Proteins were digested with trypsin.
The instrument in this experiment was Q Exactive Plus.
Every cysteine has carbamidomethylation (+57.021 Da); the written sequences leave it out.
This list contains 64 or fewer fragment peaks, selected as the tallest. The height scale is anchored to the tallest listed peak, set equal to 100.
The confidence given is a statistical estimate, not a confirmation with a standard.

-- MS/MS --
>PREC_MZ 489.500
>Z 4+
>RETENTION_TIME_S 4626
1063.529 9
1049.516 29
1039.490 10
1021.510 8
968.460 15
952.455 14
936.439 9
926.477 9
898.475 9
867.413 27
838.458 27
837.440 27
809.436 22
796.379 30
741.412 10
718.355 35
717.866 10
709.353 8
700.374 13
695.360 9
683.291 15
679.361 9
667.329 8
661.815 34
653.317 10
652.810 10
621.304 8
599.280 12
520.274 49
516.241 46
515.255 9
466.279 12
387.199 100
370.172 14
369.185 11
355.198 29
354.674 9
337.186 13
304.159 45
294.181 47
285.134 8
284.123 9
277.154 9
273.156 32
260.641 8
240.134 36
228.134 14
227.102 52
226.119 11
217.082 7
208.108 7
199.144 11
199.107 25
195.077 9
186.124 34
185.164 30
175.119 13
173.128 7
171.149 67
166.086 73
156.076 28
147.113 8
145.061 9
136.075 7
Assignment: SGKNPN[Deamidated]HFRPEGLPEKF (good, 95%)
Elemental formula: C88H131N25O26 | Theoretical neutral mass: 1953.9697 Da | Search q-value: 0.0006 | Measured neutral mass: 1953.971 Da | Order taken from the database: S1-G2, P5-N6, H7-G12, P14-E15
Assigned peaks:
145.06,b2
166.09,y1
260.64,y4^2
273.16,b3
277.15,y2-NH3
284.12,internal PEG
294.18,y2
337.19,y6-NH3^2
355.20,internal PEK
369.19,b4-H2O
370.17,b4-NH3
387.20,b4
520.27,y4
599.28,b6
652.81,b12-H2O^2
653.32,internal PN[Deamidated]HFR
661.82,b12^2
709.35,b13-H2O^2
718.36,b13^2
898.48,y8-H2O